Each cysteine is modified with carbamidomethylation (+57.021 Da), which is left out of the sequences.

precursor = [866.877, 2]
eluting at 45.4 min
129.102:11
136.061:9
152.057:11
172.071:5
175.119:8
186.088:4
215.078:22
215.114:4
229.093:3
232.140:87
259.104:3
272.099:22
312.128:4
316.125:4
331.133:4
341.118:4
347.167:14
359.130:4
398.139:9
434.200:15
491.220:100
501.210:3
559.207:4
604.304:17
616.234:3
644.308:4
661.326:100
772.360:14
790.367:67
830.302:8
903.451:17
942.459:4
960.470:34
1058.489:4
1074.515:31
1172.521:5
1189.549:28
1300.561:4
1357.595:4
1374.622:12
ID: [+43.0058]-GGGGSGQDNGLEGLGSDGR
ID confidence: 80%
Observed mass: 1731.739 Da
Assignments:
* 172.071 = int. NG
* 175.119 = y(1)
* 186.088 = int. GQ
* 215.078 = b(3)
* 215.114 = y(2)-NH3
* 232.140 = y(2)
* 259.104 = int. GGGS
* 272.099 = b(4)
* 331.133 = a(5)
* 341.118 = b(5)-H2O
* 347.167 = y(3)
* 359.130 = b(5)
* 398.139 = b(6)-H2O
* 434.200 = y(4)
* 491.220 = y(5)
* 604.304 = y(6)
* 661.326 = y(7)
* 772.360 = y(8)-H2O
* 790.367 = y(8)
* 830.302 = b(10)
* 903.451 = y(9)
* 942.459 = y(10)-H2O
* 960.470 = y(10)
* 1074.515 = y(11)
* 1172.521 = y(12)-NH3
* 1189.549 = y(12)
* 1357.595 = y(14)-NH3
* 1374.622 = y(14)

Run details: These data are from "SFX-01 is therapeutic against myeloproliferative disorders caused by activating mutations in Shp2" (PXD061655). Sample: Mus musculus. Sample details: material: CD11b+ myeloid bone marrow cells; genotype: Ptpn11 D61G heterozygous; time: 2 h; medium: serum-free medium; extract: TiO2-enriched phosphopeptides. The peptides come from proteins digested with trypsin. The measurements were made on Q Exactive.